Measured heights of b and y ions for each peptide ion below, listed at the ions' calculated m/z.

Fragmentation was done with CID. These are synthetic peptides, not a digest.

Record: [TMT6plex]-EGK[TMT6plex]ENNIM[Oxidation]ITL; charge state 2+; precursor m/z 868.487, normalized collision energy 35
359.213,4 [b1]  565.814,17 [b6++]  622.356,48 [b7++]  695.874,100 [b8++]  720.396,57 [y6]  752.416,100 [b9++]  773.492,4 [b3]  802.940,74 [b10++]  902.535,4 [b4]  1130.621,4 [b6]
1243.705,9 [b7]  1377.761,4 [y10]

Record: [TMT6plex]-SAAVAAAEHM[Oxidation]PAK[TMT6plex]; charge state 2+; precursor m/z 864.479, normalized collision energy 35
317.202,2 [b1]  376.276,22 [y1]  388.239,15 [b2]  447.313,3 [y2]  459.276,38 [b3]  514.773,3 [y7++]  519.282,9 [b9++]  544.366,100 [y3]  558.345,49 [b4]  585.811,5 [y9++]
592.800,5 [b10++]  629.382,39 [b5]  635.345,3 [y10++]  641.327,10 [b11++]  670.863,16 [y11++]  676.845,7 [b12++]  691.401,36 [y4]  700.419,38 [b6]  706.382,7 [y12++]  771.456,55 [b7]
828.460,70 [y5]  900.499,62 [b8]  957.503,15 [y6]  1028.540,9 [y7]  1037.558,71 [b9]  1099.577,17 [y8]  1170.614,33 [y9]  1184.593,59 [b10]  1269.682,8 [y10]  1340.719,2 [y11]
1352.683,14 [b12]

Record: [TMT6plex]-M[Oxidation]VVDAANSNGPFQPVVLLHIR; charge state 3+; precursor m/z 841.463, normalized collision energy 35
288.203,4 [y2]  375.753,10 [y6++]  377.206,3 [b1]  425.262,15 [y3]  476.274,3 [b2]  538.346,21 [y4]  575.342,10 [b3]  611.377,1 [y10++]  651.430,22 [y5]  659.903,18 [y11++]
688.414,22 [y12++]  690.369,16 [b4]  745.436,9 [y13++]  750.498,22 [y6]  761.406,18 [b5]  849.567,4 [y7]  881.492,4 [y16++]  917.010,16 [y17++]  946.487,100 [b7]  974.524,4 [y18++]
1024.058,4 [y19++]  1033.519,9 [b8]  1073.592,4 [y20++]  1074.678,12 [y9]  1118.093,6 [b19++]  1147.562,22 [b9]  1174.635,10 [b20++]  1204.583,16 [b10]  1221.747,3 [y10]  1318.799,10 [y11]
1375.821,3 [y12]  1448.704,3 [b12]  1576.896,6 [y14]

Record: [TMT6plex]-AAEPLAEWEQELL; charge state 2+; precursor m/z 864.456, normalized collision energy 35
301.207,13 [b1]  372.244,13 [b2]  501.287,67 [b3]  502.287,27 [y4]  598.340,53 [b4]  631.330,13 [y5]  711.424,67 [b5]  782.461,60 [b6]  817.409,60 [y6]  911.504,100 [b7]
946.452,27 [y7]  1017.489,13 [y8]  1097.583,60 [b8]  1130.573,7 [y9]  1226.625,67 [b9]  1227.626,73 [y10]  1427.705,7 [y12]  1483.727,7 [b11]

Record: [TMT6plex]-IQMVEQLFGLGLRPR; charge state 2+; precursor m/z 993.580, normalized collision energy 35
343.254,9 [b1]  428.273,1 [y3]  471.313,18 [b2]  578.851,2 [y10++]  598.378,2 [y5]  602.353,15 [b3]  692.907,1 [y12++]  701.422,15 [b4]  711.462,1 [y6]  758.427,2 [y13++]
768.484,4 [y7]  822.456,5 [y14++]  830.464,24 [b5]  857.997,19 [b13++]  906.524,14 [b14++]  915.552,100 [y8]  958.523,15 [b6]  1028.636,4 [y9]  1071.607,11 [b7]  1156.695,12 [y10]
1218.675,9 [b8]  1275.697,5 [b9]  1285.738,3 [y11]  1384.806,2 [y12]  1388.781,4 [b10]  1445.802,3 [b11]  1515.846,3 [y13]  1558.886,3 [b12]  1643.905,2 [y14]  1714.988,5 [b13]
1812.040,3 [b14]

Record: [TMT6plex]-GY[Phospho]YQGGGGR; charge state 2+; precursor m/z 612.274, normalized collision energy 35
175.119,20 [y1]  202.106,1 [y5++]  232.140,11 [y2]  266.135,4 [y6++]  287.192,14 [b1]  289.162,25 [y3]  346.183,35 [y4]  347.667,2 [y7++]  403.205,42 [y5]  469.182,34 [y8++]
530.221,56 [b2]  531.263,47 [y6]  693.285,25 [b3]  694.327,24 [y7]  821.343,100 [b4]  878.365,69 [b5]  935.386,53 [b6]  937.356,11 [y8]  992.408,32 [b7]  1049.429,85 [b8]

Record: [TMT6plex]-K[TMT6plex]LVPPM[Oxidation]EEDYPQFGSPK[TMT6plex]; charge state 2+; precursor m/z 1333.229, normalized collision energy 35
473.328,15 [y2]  560.361,3 [y3]  587.428,30 [b1]  617.382,8 [y4]  699.907,5 [b8++]  700.512,39 [b2]  764.450,8 [y5]  799.581,100 [b3]  892.509,2 [y6]  896.633,1 [b4]
933.943,2 [y14++]  989.562,32 [y7]  1025.042,1 [b13++]  1097.069,2 [b15++]  1140.722,1 [b6]  1152.625,63 [y8]  1267.652,7 [y9]  1269.764,7 [b7]  1396.695,5 [y10]  1398.807,3 [b8]
1513.834,32 [b9]  1525.737,2 [y11]  1672.773,2 [y12]  1676.897,12 [b10]  1769.825,2 [y13]  1866.878,51 [y14]  1902.008,4 [b12]  1965.947,3 [y15]

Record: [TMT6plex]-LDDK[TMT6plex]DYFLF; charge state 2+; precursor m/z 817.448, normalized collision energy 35
343.254,4 [b1]  458.281,15 [b2]  465.787,4 [b4++]  523.300,76 [b5++]  531.297,1 [y6++]  573.308,28 [b3]  588.811,3 [y7++]  589.302,2 [y4]  604.832,20 [b6++]  646.324,1 [y8++]
678.366,76 [b7++]  704.329,4 [y5]  734.908,100 [b8++]  930.566,1 [b4]  1045.593,4 [b5]  1061.587,22 [y6]  1176.614,11 [y7]  1208.656,2 [b6]  1291.641,5 [y8]  1355.725,2 [b7]

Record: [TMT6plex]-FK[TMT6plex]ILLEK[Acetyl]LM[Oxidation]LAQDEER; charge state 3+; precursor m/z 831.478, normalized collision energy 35
304.162,9 [y2]  367.752,7 [b2++]  374.167,1 [y6++]  377.239,3 [b1]  424.294,14 [b3++]  433.204,16 [y3]  480.836,33 [b4++]  537.378,35 [b5++]  548.231,11 [y4]  560.769,2 [y9++]
601.899,43 [b6++]  645.822,2 [y10++]  676.290,21 [y5]  686.952,100 [b7++]  734.497,7 [b2]  743.494,74 [b8++]  747.327,48 [y6]  766.885,3 [y12++]  817.012,29 [b9++]  847.581,5 [b3]
860.411,42 [y7]  873.554,41 [b10++]  879.969,1 [y14++]  909.072,28 [b11++]  960.665,11 [b4]  973.102,15 [b12++]  1007.446,35 [y8]  1030.615,22 [b13++]  1058.598,5 [y15++]  1073.749,10 [b5]
1095.136,12 [b14++]  1120.530,15 [y9]  1159.658,15 [b15++]  1202.791,14 [b6]  1290.636,6 [y10]  1372.897,8 [b7]  1419.678,6 [y11]  1485.981,4 [b8]  1532.762,3 [y12]  1645.847,1 [y13]

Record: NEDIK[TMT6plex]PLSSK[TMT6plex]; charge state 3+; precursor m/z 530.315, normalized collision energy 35
244.093,8 [b2]  359.120,5 [b3]  376.276,7 [y1]  380.742,76 [y5++]  415.234,100 [b5++]  463.308,13 [y2]  463.761,4 [b6++]  472.204,10 [b4]  520.303,24 [b7++]  550.340,16 [y3]
559.371,28 [y6++]  563.819,17 [b8++]  607.335,5 [b9++]  615.913,7 [y7++]  663.424,3 [y4]  673.426,9 [y8++]  760.477,58 [y5]  829.462,25 [b5]

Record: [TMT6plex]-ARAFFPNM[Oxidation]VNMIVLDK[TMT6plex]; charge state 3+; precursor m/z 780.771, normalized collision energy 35
376.276,46 [y1]  411.745,1 [b5++]  457.308,2 [b2]  460.271,3 [b6++]  474.293,3 [y6++]  491.303,25 [y2]  517.293,11 [b7++]  590.810,20 [b8++]  604.387,50 [y3]  640.345,16 [b9++]
675.414,7 [b4]  697.366,57 [b10++]  703.455,76 [y4]  711.388,1 [y10++]  759.915,100 [y11++]  762.886,61 [b11++]  816.539,29 [y5]  819.428,67 [b12++]  822.482,15 [b5]  833.449,2 [y12++]
868.963,55 [b13++]  906.983,2 [y13++]  919.535,1 [b6]  925.505,20 [b14++]  942.502,3 [y14++]  947.580,14 [y6]  983.018,32 [b15++]  1033.578,4 [b7]  1061.623,20 [y7]  1160.691,3 [y8]
1180.614,2 [b8]  1279.682,2 [b9]  1393.725,1 [b10]  1524.765,1 [b11]

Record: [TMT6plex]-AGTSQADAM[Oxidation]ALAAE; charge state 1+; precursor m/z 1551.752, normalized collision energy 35
459.276,1 [b3]  546.308,3 [b4]  674.367,13 [b5]  745.404,13 [b6]  860.431,100 [b7]  931.468,36 [b8]  1078.504,19 [b9]  1149.541,27 [b10]  1251.552,4 [y13]  1262.625,48 [b11]
1333.662,53 [b12]  1404.699,41 [b13]

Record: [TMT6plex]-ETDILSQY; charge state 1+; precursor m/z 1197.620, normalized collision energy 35
359.213,4 [b1]  460.260,5 [b2]  575.287,100 [b3]  688.371,60 [b4]  801.456,84 [b5]  888.488,38 [b6]  1016.546,57 [b7]